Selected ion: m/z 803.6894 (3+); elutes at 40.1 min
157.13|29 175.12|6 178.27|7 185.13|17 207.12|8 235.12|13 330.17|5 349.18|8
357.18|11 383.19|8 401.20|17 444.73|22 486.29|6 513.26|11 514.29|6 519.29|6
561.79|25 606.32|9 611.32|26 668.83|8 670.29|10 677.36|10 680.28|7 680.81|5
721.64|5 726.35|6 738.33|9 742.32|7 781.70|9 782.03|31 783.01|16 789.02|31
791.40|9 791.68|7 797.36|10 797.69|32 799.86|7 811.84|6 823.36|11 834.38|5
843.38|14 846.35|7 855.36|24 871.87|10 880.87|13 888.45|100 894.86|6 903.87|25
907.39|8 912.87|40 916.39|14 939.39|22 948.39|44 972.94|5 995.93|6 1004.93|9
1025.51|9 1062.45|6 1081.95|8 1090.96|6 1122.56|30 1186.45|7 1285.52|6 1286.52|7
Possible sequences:
1. ALTDLADSM[Oxidation]DDVPHPNASAVSSR plus an aluminium ion in place of three protons (+23.958 Da), site not determined 0.90
Protein: DNA replication licensing factor MCM3 (MCM3, P24279)
Organism: Saccharomyces cerevisiae
Precursor neutral mass: 2408.046 Da
Peak annotations: 175.12 = y1 | 349.18 = y3 | 519.29 = y5 | 606.32 = y6 | 677.36 = y7 | 791.40 = y8 | 888.45 = y9 | 444.73 = y9++ | 1025.51 = y10 | 513.26 = y10++ | 1122.56 = y11 | 561.79 = y11++ | 611.32 = y12++ | 668.83 = y13++ | 726.35 = y14++ | 799.86 = y15++ | 843.38 = y16++ | 912.87 = y17++ | 948.39 = y18++ | 1004.93 = y19++ | 1062.45 = y20++ | 742.32 = y21+++ | 185.13 = b2 | 401.20 = b4 | 514.29 = b5 | 834.38 = y16-H2O++ | 880.87 = y17-CH4SO++ | 903.87 = y17-H2O++ | 916.39 = y18-CH4SO++ | 939.39 = y18-H2O++ | 972.94 = y19-CH4SO++ | 995.93 = y19-H2O++ | 383.19 = b4-H2O | 157.13 = a2 | 486.29 = a5 | 797.69 = precursor-H2O+++ | 207.12 = internal-PH-CO | 235.12 = internal-PH | 330.17 = internal-LTD

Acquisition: The biological source of the sample is Saccharomyces cerevisiae. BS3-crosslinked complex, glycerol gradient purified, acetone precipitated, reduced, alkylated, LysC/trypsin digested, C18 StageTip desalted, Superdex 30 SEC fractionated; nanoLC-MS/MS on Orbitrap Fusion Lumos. Sample conditions: run type: fraction series; material: purified MCM2-7 double hexamer-Sld3/Sld7 protein complex; treatment: BS3 crosslinking; dose: 5 mM BS3; extract: tryptic peptides, size exclusion enriched crosslinked peptides; fraction: SEC fraction 8. Proteolysis was carried out with trypsin. Run on Orbitrap Fusion Lumos.